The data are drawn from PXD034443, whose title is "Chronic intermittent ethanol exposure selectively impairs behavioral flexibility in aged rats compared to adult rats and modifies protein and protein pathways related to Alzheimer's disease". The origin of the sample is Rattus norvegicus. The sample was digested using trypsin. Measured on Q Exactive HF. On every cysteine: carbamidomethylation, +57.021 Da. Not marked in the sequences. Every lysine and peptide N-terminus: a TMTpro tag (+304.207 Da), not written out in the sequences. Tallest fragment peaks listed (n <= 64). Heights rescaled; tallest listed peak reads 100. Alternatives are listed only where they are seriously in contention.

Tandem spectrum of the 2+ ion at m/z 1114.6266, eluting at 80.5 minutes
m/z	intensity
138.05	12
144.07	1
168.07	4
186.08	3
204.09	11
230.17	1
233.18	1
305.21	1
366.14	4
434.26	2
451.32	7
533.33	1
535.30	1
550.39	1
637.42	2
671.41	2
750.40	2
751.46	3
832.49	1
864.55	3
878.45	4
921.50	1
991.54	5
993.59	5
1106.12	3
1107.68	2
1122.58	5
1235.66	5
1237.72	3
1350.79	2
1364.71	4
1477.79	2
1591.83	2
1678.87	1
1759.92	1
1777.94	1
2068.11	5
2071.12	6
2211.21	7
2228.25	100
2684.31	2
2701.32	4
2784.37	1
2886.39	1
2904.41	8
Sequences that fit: {"ETSQQLMIELNSVK": 0.99}
PTMs: only the fixed ones; Molecular formula: C84[13C]14H168N20[15N]4O31S; Monoisotopic mass: 2227.2379 Da; Error: +0.3 ppm; Bonds covered: 12 of 13; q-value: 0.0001; Species: Rattus norvegicus; Observed mass: 2227.239 Da
Annotated peaks:
305.21	cleaved tag
434.26	b1
451.32	y1
535.30	b2
550.39	y2
637.42	y3
750.40	b4
751.46	y4
864.55	y5
878.45	b5
991.54	b6
993.59	y6
1122.58	b7
1235.66	b8
1237.72	y8
1350.79	y9
1364.71	b9
1477.79	b10
1591.83	b11
1678.87	b12
1759.92	b13-H2O
1777.94	b13
2228.25	parent